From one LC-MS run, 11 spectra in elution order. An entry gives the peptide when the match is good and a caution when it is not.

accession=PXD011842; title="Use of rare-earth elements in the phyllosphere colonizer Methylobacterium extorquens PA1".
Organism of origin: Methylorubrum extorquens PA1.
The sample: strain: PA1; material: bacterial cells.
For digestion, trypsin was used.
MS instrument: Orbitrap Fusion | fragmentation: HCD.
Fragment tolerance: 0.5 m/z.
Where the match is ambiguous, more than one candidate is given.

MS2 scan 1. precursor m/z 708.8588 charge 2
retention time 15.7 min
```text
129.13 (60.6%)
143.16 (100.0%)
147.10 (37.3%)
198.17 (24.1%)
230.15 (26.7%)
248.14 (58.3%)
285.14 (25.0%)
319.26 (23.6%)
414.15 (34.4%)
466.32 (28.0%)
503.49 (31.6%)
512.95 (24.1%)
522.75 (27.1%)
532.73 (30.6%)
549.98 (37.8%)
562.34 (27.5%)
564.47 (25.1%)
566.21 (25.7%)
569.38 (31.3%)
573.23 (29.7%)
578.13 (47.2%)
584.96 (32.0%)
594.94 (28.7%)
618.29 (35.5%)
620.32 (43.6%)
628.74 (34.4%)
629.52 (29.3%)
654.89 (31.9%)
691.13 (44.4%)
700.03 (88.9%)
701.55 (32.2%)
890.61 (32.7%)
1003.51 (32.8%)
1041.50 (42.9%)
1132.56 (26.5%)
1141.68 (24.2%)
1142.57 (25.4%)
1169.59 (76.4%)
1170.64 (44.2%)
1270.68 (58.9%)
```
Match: [Carbamidomethyl]-LNEIRDNEGATK - likely
Explained peaks:
y1-18	129.13
a1	143.16
y1	147.10
y2-18	230.15
y2	248.14
b2	285.14
y3	319.26
b3	414.15
b9^2	549.98
precursor-18^2	700.03
y8	890.61
y9	1003.51
b8	1041.50
y10	1132.56
b10	1169.59
b10 iso1	1170.64
b11	1270.68

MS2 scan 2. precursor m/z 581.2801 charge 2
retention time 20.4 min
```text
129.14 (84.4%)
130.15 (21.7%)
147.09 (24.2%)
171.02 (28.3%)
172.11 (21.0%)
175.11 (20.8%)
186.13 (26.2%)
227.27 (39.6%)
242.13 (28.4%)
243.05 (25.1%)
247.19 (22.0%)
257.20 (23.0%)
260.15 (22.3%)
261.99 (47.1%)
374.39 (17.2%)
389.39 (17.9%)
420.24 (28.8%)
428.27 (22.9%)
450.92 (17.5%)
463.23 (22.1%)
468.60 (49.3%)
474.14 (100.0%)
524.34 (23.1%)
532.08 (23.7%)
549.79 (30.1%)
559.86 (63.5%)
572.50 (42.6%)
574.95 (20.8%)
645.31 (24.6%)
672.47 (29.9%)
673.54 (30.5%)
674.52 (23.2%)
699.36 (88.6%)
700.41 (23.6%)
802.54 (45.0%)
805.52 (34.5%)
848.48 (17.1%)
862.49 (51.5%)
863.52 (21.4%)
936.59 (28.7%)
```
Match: [Carbamyl]-AGKYPQPDDK - very likely
Explained peaks:
y1-18	129.14
y1	147.09
y2	261.99
b8^2	450.92
b4	463.23
y4	474.14
y9^2	524.34
precursor-18^2	572.50
y6	699.36
y6 iso1	700.41
y7	862.49
y7 iso1	863.52

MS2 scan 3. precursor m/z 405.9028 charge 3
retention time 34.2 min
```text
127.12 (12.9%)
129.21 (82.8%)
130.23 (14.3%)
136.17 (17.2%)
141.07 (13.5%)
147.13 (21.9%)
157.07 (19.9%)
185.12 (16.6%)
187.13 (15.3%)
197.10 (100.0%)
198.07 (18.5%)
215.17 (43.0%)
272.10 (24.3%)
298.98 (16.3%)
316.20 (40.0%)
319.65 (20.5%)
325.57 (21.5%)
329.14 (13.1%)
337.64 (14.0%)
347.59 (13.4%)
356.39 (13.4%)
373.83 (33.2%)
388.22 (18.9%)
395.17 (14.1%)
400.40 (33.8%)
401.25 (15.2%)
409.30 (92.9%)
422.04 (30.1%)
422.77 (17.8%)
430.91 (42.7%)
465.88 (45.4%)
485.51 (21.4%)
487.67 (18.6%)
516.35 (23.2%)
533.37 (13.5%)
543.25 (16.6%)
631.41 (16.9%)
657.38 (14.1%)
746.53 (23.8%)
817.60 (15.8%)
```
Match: unidentified

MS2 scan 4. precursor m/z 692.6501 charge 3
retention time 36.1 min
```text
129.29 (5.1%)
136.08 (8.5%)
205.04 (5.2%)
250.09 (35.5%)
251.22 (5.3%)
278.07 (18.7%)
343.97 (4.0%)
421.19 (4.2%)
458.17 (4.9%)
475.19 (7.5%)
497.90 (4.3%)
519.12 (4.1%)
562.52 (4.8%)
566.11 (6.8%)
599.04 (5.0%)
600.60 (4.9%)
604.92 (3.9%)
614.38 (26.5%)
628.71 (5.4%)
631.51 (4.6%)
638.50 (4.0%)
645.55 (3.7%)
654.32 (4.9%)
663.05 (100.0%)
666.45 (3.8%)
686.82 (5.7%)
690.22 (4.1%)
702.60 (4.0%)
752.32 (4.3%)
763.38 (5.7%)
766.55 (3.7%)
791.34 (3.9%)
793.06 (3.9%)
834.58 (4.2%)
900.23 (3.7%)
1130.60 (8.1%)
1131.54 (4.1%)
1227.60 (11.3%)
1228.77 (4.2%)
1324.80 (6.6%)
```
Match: [Carbamidomethyl]-GYMNNDPPPELNDEASKK - long shot
Explained peaks:
immonium Y	136.08
a2	250.09
b2	278.07
y5	562.52
y10^2	566.11
y16^3	600.60
y11^2	614.38
y12^2	663.05
precursor-18^3	686.82
b6	752.32
y7	791.34
y15^2	834.58
y16^2	900.23
y10	1130.60
y10 iso1	1131.54
y11	1227.60
y11 iso1	1228.77
y12	1324.80

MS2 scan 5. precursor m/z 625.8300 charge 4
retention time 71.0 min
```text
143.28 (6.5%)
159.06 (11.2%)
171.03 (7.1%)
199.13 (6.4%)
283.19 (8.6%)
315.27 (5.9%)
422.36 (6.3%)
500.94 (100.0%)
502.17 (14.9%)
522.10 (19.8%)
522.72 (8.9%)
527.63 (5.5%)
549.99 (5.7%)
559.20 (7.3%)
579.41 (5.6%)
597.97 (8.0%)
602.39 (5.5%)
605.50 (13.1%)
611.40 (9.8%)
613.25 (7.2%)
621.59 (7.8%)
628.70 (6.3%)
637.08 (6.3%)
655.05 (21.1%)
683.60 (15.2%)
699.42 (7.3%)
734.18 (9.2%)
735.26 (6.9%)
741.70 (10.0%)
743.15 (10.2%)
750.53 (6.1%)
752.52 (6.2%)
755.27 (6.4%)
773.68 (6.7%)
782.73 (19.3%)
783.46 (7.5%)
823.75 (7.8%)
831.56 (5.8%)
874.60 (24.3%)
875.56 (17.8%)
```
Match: TTPNAPALGLPTGNAGDLAHADLVGR with an M+1 precursor - likely
Explained peaks:
y16^3	522.10
y5	559.20
y12^2	597.97
y6-17	613.25
y13^2	655.05
y14^2	683.60
y15^2 or y23^3	734.18
y16^2	782.73
b18^2	831.56

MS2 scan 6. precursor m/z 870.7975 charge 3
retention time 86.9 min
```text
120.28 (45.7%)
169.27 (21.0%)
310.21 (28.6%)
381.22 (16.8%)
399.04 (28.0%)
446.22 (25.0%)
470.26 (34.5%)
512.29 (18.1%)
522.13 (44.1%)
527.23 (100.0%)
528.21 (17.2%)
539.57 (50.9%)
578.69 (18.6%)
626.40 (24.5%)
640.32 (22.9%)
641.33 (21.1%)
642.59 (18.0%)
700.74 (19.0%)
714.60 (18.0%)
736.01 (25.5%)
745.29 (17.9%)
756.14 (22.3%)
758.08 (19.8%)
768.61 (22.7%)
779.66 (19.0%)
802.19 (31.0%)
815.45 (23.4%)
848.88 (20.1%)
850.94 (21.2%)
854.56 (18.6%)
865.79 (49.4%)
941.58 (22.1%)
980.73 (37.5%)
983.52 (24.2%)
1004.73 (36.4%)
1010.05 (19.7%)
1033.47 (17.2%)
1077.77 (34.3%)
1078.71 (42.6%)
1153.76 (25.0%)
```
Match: ERLPPGQYLTDDFPVLQLGPTPR with an M+1 precursor - very likely
Explained peaks:
immonium F	120.28
b3-18	381.22
b3	399.04
y4	470.26
y5	527.23
y5 iso1	528.21
y10^2	539.57
b10^2	578.69
y6	640.32
b13-18^2	758.08
y7	768.61
b14^2	815.45
b8	941.58
y9 or y17^2	980.73
b18-18^2 or b18-17^2	1033.47
y10	1077.77
y21-18^2	1153.76

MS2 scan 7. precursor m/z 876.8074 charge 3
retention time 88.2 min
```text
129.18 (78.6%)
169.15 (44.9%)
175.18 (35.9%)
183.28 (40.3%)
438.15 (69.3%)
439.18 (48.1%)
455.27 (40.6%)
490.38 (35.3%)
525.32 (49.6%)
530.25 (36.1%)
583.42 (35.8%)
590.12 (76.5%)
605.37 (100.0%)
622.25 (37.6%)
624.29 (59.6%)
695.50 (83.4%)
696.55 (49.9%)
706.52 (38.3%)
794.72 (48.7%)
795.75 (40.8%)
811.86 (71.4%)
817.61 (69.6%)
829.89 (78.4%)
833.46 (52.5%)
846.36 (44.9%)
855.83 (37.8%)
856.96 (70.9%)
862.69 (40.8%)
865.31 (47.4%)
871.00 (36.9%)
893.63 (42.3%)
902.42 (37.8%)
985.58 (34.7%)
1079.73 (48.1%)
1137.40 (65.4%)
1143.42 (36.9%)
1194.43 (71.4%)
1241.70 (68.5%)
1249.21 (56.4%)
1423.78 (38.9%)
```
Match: AKLVLK[Carbamyl]DGQPIVEDGEVVAWFSGK - likely; alternatively [Carbamyl]-AKLVLKDGQPIVEDGEVVAWFSGK - long shot
Explained peaks (first sequence):
y1-18	129.18
y4	438.15
b5	525.32
y5	624.29
y6	695.50
precursor-18^3	871.00
y8	893.63
y10	1079.73
y11	1194.43
b23^2	1241.70

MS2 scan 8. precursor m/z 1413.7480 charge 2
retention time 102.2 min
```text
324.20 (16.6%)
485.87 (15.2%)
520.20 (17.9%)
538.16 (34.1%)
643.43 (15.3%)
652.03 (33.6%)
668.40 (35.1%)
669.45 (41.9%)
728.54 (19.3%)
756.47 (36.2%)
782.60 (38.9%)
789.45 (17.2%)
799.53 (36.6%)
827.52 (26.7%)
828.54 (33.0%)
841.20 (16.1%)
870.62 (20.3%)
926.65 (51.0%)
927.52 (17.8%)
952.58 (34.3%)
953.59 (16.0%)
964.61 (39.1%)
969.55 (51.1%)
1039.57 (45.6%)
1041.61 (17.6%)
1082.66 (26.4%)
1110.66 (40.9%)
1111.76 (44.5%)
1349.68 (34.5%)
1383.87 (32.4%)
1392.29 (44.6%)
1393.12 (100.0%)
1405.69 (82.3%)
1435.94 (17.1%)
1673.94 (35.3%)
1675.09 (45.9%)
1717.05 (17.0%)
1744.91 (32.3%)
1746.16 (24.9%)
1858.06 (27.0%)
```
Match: no reliable match

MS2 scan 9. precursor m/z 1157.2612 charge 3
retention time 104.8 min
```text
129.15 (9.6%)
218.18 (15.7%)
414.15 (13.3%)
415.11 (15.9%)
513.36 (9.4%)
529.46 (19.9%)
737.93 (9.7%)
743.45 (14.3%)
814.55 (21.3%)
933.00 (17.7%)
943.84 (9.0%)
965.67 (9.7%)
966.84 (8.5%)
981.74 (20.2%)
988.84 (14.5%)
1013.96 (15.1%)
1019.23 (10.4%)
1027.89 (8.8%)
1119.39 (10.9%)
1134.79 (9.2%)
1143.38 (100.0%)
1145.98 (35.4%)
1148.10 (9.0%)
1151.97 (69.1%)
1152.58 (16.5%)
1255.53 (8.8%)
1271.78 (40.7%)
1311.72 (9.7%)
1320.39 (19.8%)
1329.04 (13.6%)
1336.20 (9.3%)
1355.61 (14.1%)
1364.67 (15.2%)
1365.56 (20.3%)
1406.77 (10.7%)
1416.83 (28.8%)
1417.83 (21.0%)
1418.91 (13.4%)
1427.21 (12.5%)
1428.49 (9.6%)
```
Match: [Carbamyl]-AIWDITGKGNDVDIVFEHPGEATFPVSTLVAK - long shot
Explained peaks:
y1-18	129.15
y2	218.18
b3	414.15
y5-18	513.36
b6	743.45
y8	814.55
y27^3	943.84
b18^2	1027.89
b23^2	1255.53
y24^2	1271.78
b24^2	1329.04
y26^2	1364.67
y14	1416.83
y14 iso1	1417.83

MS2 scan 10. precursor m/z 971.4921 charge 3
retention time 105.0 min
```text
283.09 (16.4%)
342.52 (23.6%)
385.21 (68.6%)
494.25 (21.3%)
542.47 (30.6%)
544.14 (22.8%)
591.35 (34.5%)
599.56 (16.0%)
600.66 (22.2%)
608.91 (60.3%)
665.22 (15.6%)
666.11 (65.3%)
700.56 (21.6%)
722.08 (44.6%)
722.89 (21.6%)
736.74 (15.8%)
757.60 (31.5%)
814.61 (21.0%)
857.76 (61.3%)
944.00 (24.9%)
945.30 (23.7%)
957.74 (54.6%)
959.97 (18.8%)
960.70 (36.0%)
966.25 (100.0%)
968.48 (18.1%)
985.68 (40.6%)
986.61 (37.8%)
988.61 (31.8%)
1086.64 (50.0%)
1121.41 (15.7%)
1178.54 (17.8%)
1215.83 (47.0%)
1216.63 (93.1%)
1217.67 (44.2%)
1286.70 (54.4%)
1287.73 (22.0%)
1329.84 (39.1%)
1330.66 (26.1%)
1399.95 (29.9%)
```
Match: [Carbamyl]-IADRMEDNLDLIALAETWDNGKPIR - long shot
Explained peaks:
y3	385.21
y9^2	544.14
y12^2	700.56
b12^2	722.08
b13^2	757.60
y22^3	857.76
y8	985.68
b8	988.61
y9	1086.64
y10	1215.83
b10	1216.63
b10 iso1	1217.67
y11	1286.70
y11 iso1	1287.73
b11	1329.84
b11 iso1	1330.66
y12	1399.95

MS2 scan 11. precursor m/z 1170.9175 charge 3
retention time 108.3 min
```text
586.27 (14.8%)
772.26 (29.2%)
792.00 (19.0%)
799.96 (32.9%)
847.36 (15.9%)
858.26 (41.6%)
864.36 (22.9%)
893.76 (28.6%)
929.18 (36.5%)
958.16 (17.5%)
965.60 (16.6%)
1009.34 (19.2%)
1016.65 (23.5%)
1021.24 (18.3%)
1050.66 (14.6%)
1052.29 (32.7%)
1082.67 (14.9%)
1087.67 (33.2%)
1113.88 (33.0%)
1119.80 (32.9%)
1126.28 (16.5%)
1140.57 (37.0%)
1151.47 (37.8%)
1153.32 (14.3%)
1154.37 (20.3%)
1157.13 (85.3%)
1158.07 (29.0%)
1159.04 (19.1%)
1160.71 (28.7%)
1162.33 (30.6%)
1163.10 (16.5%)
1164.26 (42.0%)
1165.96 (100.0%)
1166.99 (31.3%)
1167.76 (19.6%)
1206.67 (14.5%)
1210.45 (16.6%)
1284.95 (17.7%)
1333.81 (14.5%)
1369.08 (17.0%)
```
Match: [Carbamyl]-EANETAGEVADKEVLDAALLAAAQAVEHYEIAR - long shot
Explained peaks:
b16^2	858.26
b17^2	893.76
b18^2	929.18
y8	1016.65
y9	1087.67
y32^3	1113.88
y25^2	1333.81